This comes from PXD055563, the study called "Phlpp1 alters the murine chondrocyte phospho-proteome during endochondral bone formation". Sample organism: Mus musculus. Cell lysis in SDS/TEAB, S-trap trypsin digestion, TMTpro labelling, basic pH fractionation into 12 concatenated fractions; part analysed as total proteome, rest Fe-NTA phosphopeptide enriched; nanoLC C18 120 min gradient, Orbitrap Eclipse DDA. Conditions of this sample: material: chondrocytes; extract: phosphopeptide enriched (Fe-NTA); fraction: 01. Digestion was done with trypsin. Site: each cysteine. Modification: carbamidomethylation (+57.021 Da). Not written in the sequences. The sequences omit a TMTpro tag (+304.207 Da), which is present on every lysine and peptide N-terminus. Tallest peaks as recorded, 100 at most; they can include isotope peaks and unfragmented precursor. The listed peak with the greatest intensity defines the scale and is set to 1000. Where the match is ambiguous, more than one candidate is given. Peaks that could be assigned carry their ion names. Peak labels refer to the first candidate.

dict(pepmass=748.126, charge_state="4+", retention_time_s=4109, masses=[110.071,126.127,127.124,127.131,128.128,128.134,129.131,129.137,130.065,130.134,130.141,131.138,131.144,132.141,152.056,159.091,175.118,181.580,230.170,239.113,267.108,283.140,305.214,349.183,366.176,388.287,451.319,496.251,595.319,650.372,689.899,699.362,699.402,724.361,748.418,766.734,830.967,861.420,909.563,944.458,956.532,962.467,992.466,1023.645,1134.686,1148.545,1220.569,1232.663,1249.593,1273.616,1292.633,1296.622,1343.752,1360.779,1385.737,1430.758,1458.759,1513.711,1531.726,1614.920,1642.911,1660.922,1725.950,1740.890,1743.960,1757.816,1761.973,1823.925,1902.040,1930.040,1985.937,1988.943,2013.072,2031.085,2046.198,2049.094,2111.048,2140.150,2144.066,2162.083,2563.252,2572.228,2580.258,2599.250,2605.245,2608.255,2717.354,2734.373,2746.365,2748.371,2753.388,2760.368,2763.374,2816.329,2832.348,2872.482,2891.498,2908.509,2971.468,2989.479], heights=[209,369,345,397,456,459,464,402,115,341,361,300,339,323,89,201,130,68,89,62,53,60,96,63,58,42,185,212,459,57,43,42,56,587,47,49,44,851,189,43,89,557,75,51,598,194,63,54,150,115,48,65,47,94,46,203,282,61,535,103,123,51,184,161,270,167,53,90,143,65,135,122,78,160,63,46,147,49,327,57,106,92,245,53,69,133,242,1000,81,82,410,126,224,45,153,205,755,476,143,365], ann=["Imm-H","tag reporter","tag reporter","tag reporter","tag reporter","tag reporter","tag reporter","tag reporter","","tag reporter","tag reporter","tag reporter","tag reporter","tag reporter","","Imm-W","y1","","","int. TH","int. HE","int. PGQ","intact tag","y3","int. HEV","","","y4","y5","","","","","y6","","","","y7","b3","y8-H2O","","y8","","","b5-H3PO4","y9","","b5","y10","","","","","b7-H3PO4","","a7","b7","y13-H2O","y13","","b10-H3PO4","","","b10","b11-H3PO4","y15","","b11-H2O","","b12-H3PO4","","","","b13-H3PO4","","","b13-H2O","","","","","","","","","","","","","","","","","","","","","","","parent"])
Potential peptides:
1) KGDRS[Phospho]PEPGQTWTHEVFSSR [99%]
Modified residues: phosphorylation on S5
Chemical formula: C115[13C]14H200N33[15N]4O42P
Monoisotopic mass: 2988.4740 Da
Explained intensity: 62%
Bonds covered: 12 of 19
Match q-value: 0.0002
Source protein: AHNAK nucleoprotein (Ahnak, E9Q616)
Residues: 90-109
Taxon: Mus musculus
Precursor neutral mass: 2988.475 Da